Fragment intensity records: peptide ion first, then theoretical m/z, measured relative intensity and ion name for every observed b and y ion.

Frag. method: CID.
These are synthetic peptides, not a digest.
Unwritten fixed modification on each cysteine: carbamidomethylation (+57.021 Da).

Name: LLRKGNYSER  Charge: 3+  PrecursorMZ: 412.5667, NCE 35
175.119 ... 27 "y1"
227.175 ... 3 "b2"
256.189 ... 4 "b4²⁺"
277.632 ... 5 "y4²⁺"
284.700 ... 8 "b5²⁺"
304.162 ... 19 "y2"
334.654 ... 7 "y5²⁺"
341.722 ... 8 "b6²⁺"
363.164 ... 4 "y6²⁺"
383.277 ... 64 "b3"
391.194 ... 100 "y3"
423.253 ... 4 "b7²⁺"
427.212 ... 5 "y7²⁺"
466.769 ... 3 "b8²⁺"
505.262 ... 82 "y8²⁺"
511.371 ... 41 "b4"
531.291 ... 15 "b9²⁺"
554.257 ... 48 "y4"
561.804 ... 3 "y9²⁺"
568.393 ... 14 "b5"
668.300 ... 12 "y5"
682.436 ... 3 "b6"
725.321 ... 23 "y6"
853.416 ... 3 "y7"

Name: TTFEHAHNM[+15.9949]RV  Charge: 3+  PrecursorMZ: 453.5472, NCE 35
203.103 ... 11 "b2"
372.185 ... 3 "y6²⁺"
412.688 ... 2 "b7²⁺"
421.223 ... 3 "y3"
440.714 ... 5 "y7²⁺"
505.235 ... 7 "y8²⁺"
535.266 ... 2 "y4"
578.769 ... 100 "y9²⁺"
629.293 ... 11 "y10²⁺"

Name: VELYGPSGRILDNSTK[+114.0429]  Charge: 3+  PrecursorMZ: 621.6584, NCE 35
229.118 ... 21 "b2"
261.156 ... 3 "y1"
342.202 ... 11 "b3"
362.203 ... 2 "y2"
449.235 ... 1 "y3"
505.266 ... 6 "b4"
536.793 ... 2 "b10²⁺"
559.302 ... 1 "y9²⁺"
562.287 ... 4 "b5"
563.278 ... 5 "y4"
593.335 ... 2 "b11²⁺"
602.818 ... 5 "y10²⁺"
651.344 ... 21 "y11²⁺"
678.305 ... 2 "y5"
679.855 ... 42 "y12²⁺"
761.386 ... 80 "y13²⁺"
791.389 ... 2 "y6"
801.910 ... 2 "b15²⁺"
817.928 ... 100 "y14²⁺"
882.450 ... 7 "y15²⁺"
1072.579 ... 1 "b10"